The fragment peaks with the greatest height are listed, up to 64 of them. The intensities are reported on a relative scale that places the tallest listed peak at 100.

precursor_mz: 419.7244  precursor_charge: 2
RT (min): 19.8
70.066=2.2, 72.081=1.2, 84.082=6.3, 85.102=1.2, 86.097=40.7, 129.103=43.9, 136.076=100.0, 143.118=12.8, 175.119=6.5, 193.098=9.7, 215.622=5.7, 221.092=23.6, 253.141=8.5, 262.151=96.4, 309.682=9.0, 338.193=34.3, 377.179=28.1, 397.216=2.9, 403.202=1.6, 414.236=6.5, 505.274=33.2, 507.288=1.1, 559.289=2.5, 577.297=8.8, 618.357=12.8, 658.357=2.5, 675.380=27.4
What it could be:
  YGLKDSR (0.99)
Modified residues: none
Elemental formula: C36H59N11O12
Calculated monoisotopic mass: 837.4345 Da
Bond coverage: 6 of 6
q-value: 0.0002
Precursor neutral mass: 837.434 Da
Order taken from the database: none
Ions assigned:
70.066=2.2 = n/a, 72.081=1.2 = n/a, 84.082=6.3 = immonium K-NH3, 85.102=1.2 = n/a, 86.097=40.7 = immonium L/I, 129.103=43.9 = n/a, 136.076=100.0 = immonium Y, 143.118=12.8 = n/a, 175.119=6.5 = y1, 193.098=9.7 = a2, 215.622=5.7 = n/a, 221.092=23.6 = b2, 253.141=8.5 = y4++, 262.151=96.4 = y2, 309.682=9.0 = y5++, 338.193=34.3 = y6++, 377.179=28.1 = y3, 397.216=2.9 = n/a, 403.202=1.6 = n/a, 414.236=6.5 = int GLKD, 505.274=33.2 = y4, 507.288=1.1 = n/a, 559.289=2.5 = b5-H2O, 577.297=8.8 = b5, 618.357=12.8 = y5, 658.357=2.5 = y6-NH3, 675.380=27.4 = y6

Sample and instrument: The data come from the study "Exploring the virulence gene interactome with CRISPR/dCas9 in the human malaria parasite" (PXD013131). Sample source (organism): Plasmodium falciparum 3D7. Conditions of this sample: strain: 3D7. The proteins had been digested by trypsin. Fragment spectra were generated by HCD and measured on Q Exactive HF-X.